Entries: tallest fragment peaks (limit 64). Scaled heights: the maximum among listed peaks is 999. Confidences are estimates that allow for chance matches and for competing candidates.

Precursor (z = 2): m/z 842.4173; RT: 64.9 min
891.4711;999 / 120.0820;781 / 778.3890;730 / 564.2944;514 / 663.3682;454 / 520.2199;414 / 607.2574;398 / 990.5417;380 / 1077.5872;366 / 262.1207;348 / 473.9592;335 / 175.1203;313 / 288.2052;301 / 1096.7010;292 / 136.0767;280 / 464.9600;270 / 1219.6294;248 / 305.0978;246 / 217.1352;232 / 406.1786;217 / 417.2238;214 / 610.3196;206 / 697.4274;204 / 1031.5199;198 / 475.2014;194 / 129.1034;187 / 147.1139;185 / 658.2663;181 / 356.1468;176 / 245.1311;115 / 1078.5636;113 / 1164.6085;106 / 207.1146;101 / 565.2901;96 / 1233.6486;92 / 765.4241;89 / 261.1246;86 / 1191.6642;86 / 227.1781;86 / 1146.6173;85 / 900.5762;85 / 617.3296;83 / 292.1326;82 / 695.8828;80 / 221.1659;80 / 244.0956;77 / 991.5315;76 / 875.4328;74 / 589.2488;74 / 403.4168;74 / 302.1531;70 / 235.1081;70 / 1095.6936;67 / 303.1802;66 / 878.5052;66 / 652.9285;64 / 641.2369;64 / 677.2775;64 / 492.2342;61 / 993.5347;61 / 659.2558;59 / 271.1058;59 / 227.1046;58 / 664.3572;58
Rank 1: (-17.03)-QFFNSSVIDVFNQR - 0.99
PTMs: cyclisation to pyroglutamate on the N-terminus
Calculated mass: 1682.8053 Da
Precursor error: +8.8 ppm
Backbone bonds with an ion: 11 of 13
From protein: Cytoplasmic dynein 2 heavy chain 1 (DYNC2H1, Q8NCM8)
Location: 3946-3959
Organism: Homo sapiens
Observed mass: 1682.820 Da
Annotated peaks: y1 +R (175.1203), y2 +Q (303.1802), y3 +N (417.2238), y4 +F (564.2944), y5 +V (663.3682), y6 +D (778.3890), y7 +I (891.4711), y8 +V (990.5417), y9 +S (1077.5872), y10 +S (1164.6085), b3 +(-17.03)-QFF (406.1786), b4 +N (520.2199), b5 +S (607.2574), b5-H2O (589.2488), internal FN (262.1207), immonium F (120.0820)

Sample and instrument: Sample organism: Homo sapiens. Protease used: trypsin. The data were collected using HCD fragmentation.